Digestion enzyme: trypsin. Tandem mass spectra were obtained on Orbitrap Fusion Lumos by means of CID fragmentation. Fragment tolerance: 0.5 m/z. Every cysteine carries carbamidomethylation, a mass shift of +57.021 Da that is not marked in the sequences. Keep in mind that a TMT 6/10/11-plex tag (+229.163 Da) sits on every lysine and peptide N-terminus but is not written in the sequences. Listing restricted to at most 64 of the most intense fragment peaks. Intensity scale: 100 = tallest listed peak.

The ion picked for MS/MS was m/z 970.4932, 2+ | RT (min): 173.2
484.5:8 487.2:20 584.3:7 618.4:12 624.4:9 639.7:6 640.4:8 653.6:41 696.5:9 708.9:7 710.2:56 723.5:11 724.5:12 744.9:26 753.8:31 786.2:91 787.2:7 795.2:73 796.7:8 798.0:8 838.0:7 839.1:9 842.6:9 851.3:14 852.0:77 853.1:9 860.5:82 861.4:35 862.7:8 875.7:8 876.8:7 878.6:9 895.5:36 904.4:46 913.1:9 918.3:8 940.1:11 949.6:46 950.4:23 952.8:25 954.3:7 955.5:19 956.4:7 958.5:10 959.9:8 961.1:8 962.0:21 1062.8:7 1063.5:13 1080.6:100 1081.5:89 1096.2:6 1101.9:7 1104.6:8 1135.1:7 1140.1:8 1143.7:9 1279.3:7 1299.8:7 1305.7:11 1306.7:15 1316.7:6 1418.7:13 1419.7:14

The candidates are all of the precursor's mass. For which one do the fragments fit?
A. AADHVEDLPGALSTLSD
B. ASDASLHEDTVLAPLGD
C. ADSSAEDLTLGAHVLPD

AADHVEDLPGALSTLSD, choice A. Matched b and y ion counts: 13 for A, 4 for B and 3 for C.

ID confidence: near certain
Fragment assignments: 860.5 y9, 1316.7 y13, 487.2 b3, 624.4 b4, 723.5 b5, 1080.6 b8, 1305.7 b11, 653.6 b11++, 1418.7 b12, 753.8 b13++, 955.5 y10-H2O, 861.4 y9 13C, 956.4 y10-H2O 13C, 1419.7 b12 13C